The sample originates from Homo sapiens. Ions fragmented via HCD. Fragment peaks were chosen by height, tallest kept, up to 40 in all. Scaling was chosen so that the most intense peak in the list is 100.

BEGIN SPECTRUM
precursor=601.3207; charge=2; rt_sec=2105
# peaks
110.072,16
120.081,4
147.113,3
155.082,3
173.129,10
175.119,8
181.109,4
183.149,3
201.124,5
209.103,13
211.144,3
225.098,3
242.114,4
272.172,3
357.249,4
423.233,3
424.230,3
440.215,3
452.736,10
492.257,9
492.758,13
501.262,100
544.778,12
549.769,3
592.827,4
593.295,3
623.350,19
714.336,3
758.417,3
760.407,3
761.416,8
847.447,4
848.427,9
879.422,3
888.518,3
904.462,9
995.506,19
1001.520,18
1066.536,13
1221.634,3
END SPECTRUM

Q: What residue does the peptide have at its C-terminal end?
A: Arginine, symbol R.

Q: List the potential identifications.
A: LSPGSHSLFTR (0.99)

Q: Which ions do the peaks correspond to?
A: y9^2 501.262, y5 623.350, y9 1001.520, immonium H 110.072, y10^2 544.778, y8^2 452.736, a2 173.129, y8 904.462, y9-H2O^2 492.257, y1 175.119, b2 201.124, SPG internal 242.114, y7 847.447, immonium F 120.081, y7^2 424.230, y3 423.233, y6 760.407, PG internal 155.082, SH internal 225.098